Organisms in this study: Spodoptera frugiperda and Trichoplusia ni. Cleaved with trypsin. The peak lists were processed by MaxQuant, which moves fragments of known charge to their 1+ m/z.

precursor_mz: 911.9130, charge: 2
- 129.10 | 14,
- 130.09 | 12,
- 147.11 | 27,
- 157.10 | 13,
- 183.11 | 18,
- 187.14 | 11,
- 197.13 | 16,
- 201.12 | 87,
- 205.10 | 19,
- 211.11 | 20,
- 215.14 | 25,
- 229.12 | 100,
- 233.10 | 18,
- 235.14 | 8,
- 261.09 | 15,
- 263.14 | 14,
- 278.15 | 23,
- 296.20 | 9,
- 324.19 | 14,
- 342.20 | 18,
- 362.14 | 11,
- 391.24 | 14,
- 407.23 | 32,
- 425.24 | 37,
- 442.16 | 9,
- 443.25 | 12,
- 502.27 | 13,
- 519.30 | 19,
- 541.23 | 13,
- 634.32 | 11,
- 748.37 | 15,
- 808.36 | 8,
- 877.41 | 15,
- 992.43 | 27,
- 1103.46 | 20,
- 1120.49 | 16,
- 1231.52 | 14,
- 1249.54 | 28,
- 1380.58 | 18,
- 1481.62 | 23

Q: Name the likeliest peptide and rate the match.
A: EVITMEQDENDQLMK (confidence 99%)

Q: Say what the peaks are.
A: y1 at 147.11 | y2 at 278.15 | y3 at 391.24 | y4 at 519.30 | y5 at 634.32 | y6 at 748.37 | y7 at 877.41 | y8 at 992.43 | y9 at 1120.49 | y10 at 1249.54 | y11 at 1380.58 | y12 at 1481.62 | b2 at 229.12 | b3 at 342.20 | b4 at 443.25 | y1-H2O at 129.10 | y1-NH3 at 130.09 | y4-NH3 at 502.27 | y9-NH3 at 1103.46 | y10-H2O at 1231.52 | b2-H2O at 211.11 | b3-H2O at 324.19 | b4-H2O at 425.24 | a2 at 201.12 | int. IT-CO at 187.14 | int. IT-H2O at 197.13 | int. TM-CO at 205.10 | int. IT at 215.14 | int. TM at 233.10 | int. ME at 261.09 | int. TME at 362.14

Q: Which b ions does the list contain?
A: b2, b3 and b4.

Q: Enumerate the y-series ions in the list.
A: y1, y2, y3, y4, y5, y6, y7, y8, y9, y10, y11 and y12.

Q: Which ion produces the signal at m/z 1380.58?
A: That's y11 at m/z 1380.58, in other words the last 11 residues (MEQDENDQLMK), charge 1+.